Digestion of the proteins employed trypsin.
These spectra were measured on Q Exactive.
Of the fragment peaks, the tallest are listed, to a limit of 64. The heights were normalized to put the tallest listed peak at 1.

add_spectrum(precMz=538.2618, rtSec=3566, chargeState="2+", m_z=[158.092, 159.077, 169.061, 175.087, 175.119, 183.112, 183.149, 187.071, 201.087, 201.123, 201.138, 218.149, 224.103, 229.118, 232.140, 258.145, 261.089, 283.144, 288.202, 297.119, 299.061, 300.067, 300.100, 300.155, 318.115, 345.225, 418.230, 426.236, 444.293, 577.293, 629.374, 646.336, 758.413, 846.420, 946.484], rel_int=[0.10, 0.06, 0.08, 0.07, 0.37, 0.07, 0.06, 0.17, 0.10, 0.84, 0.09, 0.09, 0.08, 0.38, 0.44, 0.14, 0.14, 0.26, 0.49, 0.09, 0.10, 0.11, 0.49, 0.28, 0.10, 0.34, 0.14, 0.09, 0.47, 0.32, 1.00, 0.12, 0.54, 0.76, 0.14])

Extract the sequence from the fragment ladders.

Precursor m/z 538.2618 at 2+ works out to 1074.509 Da neutral mass.

We read the y series from the C-terminus, starting from water plus a proton (19.018):
y1 175.119: +156.101 = R
y2 232.140: +57.021 = G
y3 345.225: +113.085 = L/I
y4 444.293: +99.068 = V
y6 629.374: +185.081 = a gap consistent with A + N, or G + Q
y7 758.413: +129.039 = E
y9 946.484: +188.071 = a gap consistent with G + M, or S + T
From the end of the y ladder to the whole peptide (MH+): 129.03 = E

From a start of one proton (1.007), the b ions read from the N-terminal end:
b? 187.071: +186.064 = a gap consistent with W, or A + D, or E + G
b? 318.115: +131.044 = M

The complement of y 946.484 lies 57.03 from b 187.071: G

Result: EGME[185.081]VLGR, incomplete where a mass is shown. Mass does not tell L from I, so L stands for either.

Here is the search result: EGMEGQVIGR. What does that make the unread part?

GQ accounts for the 185.081 gap (calc. 185.080).
The peptide's calculated mass is 1074.513 Da.

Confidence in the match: secure, 99%
Ions assigned: 175.12 = y1, 232.14 = y2, 345.23 = y3, 444.29 = y4, 629.37 = y6, 758.41 = y7, 946.48 = y9, 187.07 = b2, 318.12 = b3, 158.09 = y1-17, 169.06 = b2-18, 300.10 = b3-18, 159.08 = a2, 261.09 = int(ME)